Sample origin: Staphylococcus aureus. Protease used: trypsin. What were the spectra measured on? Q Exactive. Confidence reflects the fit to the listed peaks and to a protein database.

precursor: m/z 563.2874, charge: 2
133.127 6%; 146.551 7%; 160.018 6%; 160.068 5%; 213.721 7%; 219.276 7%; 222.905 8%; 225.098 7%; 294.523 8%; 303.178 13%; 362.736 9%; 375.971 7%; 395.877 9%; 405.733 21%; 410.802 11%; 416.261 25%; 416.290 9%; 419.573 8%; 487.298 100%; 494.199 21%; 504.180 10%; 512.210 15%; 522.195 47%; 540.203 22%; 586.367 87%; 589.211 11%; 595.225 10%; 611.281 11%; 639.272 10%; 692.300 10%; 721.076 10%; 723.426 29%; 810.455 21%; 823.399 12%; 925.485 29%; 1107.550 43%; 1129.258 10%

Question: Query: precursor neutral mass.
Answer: Subtract 1.00728 from the m/z and multiply the result by 2: 1124.560 Da.

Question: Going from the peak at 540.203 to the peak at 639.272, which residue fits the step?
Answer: The observed gap, 99.069, agrees with the residue mass of valine (V), 99.068.

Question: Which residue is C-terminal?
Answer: Arginine (R)

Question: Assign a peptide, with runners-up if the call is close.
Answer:
* EADSHVAIAGR: high

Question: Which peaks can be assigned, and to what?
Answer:
- internal-SH, 225.098
- y3, 303.178
- y8²⁺, 405.733
- y4, 416.261
- y5, 487.298
- a5, 512.210
- b5-H2O, 522.195
- b5, 540.203
- y6, 586.367
- a6, 611.281
- b6, 639.272
- b7-H2O, 692.300
- y7, 723.426
- y8, 810.455
- b8, 823.399
- y9, 925.485

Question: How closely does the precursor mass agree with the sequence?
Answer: With a calculated m/z of 563.2860, the error comes to +2.5 ppm.